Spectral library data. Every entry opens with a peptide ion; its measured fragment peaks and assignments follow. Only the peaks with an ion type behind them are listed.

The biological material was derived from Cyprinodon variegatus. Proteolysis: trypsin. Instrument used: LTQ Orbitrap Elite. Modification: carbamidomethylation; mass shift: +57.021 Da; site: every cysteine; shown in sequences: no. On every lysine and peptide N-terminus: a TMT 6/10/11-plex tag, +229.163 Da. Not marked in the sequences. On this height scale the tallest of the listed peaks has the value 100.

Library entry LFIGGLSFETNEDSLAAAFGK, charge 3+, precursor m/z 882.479
120.080=48 F immonium
230.171=25 tag ion
343.253=22 b1
345.139=14 internal ETN
376.275=26 y1
433.296=73 y2
490.322=25 b2
580.366=60 y3
603.404=39 b3
651.406=82 y4
717.451=100 b5
722.436=28 y5
793.472=18 y6
830.530=51 b6
899.550=69 b7-H2O
917.556=61 b7
Probability: 99%

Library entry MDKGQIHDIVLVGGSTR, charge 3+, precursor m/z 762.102
110.071=72 H immonium
175.119=15 y1
230.170=60 tag ion
366.177=6 internal IHD
460.215=6 y5-NH3
476.237=8 b2
477.241=16 y5
576.310=10 y6
689.393=14 y7
788.462=18 y8
901.546=23 y9
990.578=34 a5
1016.572=22 y10
1018.577=48 b5
1131.658=18 b6
1153.631=8 y11
1240.720=10 a7
1268.714=13 b7
1383.745=100 b8
1496.827=8 b9
1595.888=10 b10
2284.283=11 p
Probability: 98%